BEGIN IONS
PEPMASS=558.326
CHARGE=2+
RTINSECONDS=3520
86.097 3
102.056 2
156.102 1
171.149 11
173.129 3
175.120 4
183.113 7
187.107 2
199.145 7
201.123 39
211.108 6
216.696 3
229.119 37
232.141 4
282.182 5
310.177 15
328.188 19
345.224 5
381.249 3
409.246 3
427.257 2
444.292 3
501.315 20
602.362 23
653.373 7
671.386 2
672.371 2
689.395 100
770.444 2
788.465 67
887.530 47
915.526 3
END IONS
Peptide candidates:
1. EVVVSTGVLGR [99%]
Modified residues: none | Formula: C48H86N14O16 | Theoretical neutral mass: 1114.6346 Da | Intensity explained: 93% | Bond coverage: 9 of 10 | Protein: Probable ATP-dependent RNA helicase DDX59 (DDX59, Q5T1V6) | Residues: 497-507 | Organism: Homo sapiens | Neutral mass: 1114.637 Da
Fragment matches:
y1 +R 175.120
y2 +G 232.141
y3 +L 345.224
y4 +V 444.292
y5 +G 501.315
y6 +T 602.362
y7 +S 689.395
y8 +V 788.465
y9 +V 887.530
b2 +EV 229.119
b3 +V 328.188
b4 +V 427.257
y7-H2O 671.386
y7-NH3 672.371
b2-H2O 211.108
b3-H2O 310.177
b4-H2O 409.246
a1 102.056
a2 201.123
int. VV-CO 171.149
int. VS 187.107
int. VV 199.145
immonium L/I 86.097

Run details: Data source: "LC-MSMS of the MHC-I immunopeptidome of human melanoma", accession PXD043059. The sample material stems from Homo sapiens. Conditions of this sample: extract: MHC class I immunoprecipitated peptides. Protease digestion: not performed. Measured on orbitrap.